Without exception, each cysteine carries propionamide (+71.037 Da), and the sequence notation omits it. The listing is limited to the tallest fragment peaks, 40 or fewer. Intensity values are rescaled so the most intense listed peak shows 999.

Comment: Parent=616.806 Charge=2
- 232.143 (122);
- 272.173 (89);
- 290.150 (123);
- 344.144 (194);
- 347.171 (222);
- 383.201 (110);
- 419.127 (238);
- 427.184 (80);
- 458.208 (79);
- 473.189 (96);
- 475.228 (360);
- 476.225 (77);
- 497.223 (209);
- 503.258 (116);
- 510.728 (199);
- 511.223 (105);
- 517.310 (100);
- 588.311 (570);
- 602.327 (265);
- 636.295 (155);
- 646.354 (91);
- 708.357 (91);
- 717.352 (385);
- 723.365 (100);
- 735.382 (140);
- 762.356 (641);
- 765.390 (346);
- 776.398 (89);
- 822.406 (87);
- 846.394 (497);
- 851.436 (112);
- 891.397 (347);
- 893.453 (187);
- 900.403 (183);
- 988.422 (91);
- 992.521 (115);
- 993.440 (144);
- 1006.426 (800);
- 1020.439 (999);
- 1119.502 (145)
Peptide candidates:
1. LVCEDVNVDR, 0.99
Mods: only the fixed ones
Molecular formula: C50H85N15O19S
Calculated monoisotopic mass: 1231.5867 Da
Explained intensity: 35%
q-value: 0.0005
Protein match: Rap1 GTPase-activating protein 1 (RAP1GAP, P47736)
Position in protein: 159-168
Order not fixed by the main ion series: N7-V8, D9-R10
Peak identities:
- 290.150: y2
- 503.258: y4
- 602.327: y5
- 717.352: y6
- 846.394: y7
- 1020.439: y8
- 510.728: y8 2+
- 1119.502: y9
- 344.144: int(EDV)
- 419.127: int(CED)

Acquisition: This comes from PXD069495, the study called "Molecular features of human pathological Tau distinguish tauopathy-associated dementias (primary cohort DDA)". Sample: Homo sapiens. Sample conditions: material: cerebral cortex; clinical group: Alzheimer disease; extract: sarkosyl-insoluble fraction. Protease for the digest: trypsin. Data were collected on timsTOF Pro.